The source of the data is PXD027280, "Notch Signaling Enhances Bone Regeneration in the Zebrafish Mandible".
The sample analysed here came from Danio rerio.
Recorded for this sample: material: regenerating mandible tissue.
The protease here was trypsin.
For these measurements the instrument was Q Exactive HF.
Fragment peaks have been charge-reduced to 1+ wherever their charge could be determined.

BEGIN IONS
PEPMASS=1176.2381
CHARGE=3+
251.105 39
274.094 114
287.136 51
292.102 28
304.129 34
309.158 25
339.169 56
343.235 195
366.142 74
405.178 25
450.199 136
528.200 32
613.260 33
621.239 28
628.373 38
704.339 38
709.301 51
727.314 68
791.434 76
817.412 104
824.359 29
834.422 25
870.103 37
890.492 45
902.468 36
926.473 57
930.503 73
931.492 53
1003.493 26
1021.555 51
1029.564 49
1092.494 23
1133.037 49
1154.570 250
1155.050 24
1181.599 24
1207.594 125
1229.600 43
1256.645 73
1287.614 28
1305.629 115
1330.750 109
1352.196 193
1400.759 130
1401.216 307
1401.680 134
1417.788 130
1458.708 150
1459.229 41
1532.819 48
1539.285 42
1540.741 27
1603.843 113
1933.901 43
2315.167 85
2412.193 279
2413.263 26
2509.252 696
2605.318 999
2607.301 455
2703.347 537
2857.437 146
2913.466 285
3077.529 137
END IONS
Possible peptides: {"YSAQYGGPPPPPPGEYGAHADSPVIMVYGLDPVK": "firm, 99%"}
PTMs: none
Explained intensity: 47%
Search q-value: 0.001
Order not fixed by the main ion series: Y1-S2, A3-Q4, P13-H19, P23-I25, G29-D31, P32-K34
Matched peaks:
m/z 2509.252: y24
m/z 2703.347: y26
m/z 2412.193: y23
m/z 343.235: y3
m/z 1352.196: y26^2
m/z 2857.437: y28
m/z 3077.529: y30
m/z 450.199: b4
m/z 1400.759: y13-17
m/z 1417.788: y13
m/z 1603.843: y15
m/z 1330.750: y12
m/z 2315.167: y22
m/z 791.434: y7
m/z 727.314: b7
m/z 926.473: y18-17^2
m/z 287.136: int(SAQ)
m/z 1021.555: y9
m/z 709.301: b7-18
m/z 1532.819: y14
m/z 890.492: y8
m/z 1539.285: y30^2
m/z 251.105: b2
m/z 628.373: y6
m/z 304.129: b3-18
m/z 613.260: b5
m/z 824.359: b8
m/z 309.158: int(GGPP)